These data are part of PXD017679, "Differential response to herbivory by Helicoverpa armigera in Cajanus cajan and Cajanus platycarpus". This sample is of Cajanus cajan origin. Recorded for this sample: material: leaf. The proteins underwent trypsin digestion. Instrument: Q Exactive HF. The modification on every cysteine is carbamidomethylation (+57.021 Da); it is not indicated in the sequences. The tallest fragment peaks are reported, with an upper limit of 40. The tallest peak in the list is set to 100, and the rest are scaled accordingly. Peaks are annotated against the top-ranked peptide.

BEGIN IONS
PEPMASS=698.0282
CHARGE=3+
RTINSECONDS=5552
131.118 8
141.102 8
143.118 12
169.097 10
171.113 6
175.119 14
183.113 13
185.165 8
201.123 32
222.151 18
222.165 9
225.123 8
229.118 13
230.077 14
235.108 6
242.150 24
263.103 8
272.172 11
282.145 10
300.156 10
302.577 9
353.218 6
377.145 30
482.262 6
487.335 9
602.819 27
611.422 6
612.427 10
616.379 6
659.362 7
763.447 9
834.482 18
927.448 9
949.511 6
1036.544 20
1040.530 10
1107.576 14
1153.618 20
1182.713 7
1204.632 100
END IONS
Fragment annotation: 175.119 y1 +R, 487.335 y4 +AIK, 616.379 y5 +E, 763.447 y6 +F, 834.482 y7 +A, 949.511 y8 +D, 1036.544 y9 +S, 1107.576 y10 +A, 1204.632 y11 +P, 602.819 y11(2+), 659.362 y12(2+) +L, 229.118 b2 +EV, 300.156 b3 +A, 282.145 b3-H2O, 201.123 a2, 141.102 internal PA-CO, 143.118 internal VA-CO, 169.097 internal PA, 171.113 internal VA, 230.077 internal ND, 235.108 internal DF-CO, 263.103 internal DF, 377.145 internal NDF
Candidate: EVAVNDFLPASDAFEAIKR, 0.99
Molecular formula: C94H146N24O30 | Precursor mass error: -0.4 ppm | Intensity explained: 68% | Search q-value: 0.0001 | Organism: Cajanus cajan | Observed mass: 2091.063 Da